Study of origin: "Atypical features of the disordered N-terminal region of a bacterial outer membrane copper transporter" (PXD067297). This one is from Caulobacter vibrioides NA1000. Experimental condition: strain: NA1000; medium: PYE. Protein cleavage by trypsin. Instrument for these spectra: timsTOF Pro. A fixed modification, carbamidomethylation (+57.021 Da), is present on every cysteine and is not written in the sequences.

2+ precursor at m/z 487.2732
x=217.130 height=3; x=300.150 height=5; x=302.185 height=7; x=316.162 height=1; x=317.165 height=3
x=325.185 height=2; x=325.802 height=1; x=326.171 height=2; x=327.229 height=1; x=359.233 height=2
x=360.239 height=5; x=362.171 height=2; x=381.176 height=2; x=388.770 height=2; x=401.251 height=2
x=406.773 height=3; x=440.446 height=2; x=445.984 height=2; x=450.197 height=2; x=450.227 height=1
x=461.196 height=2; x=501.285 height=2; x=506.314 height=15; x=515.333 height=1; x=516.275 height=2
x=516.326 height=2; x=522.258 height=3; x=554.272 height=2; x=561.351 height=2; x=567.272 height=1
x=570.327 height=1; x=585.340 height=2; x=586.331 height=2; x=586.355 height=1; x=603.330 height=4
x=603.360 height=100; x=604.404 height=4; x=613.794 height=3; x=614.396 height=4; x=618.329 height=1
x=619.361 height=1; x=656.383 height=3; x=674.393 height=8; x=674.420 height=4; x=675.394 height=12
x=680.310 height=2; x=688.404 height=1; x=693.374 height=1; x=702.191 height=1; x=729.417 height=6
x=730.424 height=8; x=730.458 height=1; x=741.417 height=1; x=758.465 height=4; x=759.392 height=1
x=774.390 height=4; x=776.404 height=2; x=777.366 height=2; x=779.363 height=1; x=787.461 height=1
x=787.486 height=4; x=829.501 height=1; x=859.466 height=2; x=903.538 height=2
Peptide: ADLAPFALR
Match probability: 99%
Close rivals: nothing close
Monoisotopic mass: 972.5393 Da | Error: -7.6 ppm | Explained intensity: 51% | Bonds covered: 5 of 8 | Protein match: Cysteine desulfurase (CCNA_01941, A0A0H3CAQ6) | Protein positions: 337-345 | Neutral mass: 972.532 Da
Fragment annotation: [(603.36, "y5"), (506.31, "y4"), (674.39, "y6"), (302.19, "y5 2+"), (300.15, "b3"), (787.49, "y7"), (586.33, "y5-NH3"), (359.23, "y3"), (450.23, "b5-H2O")]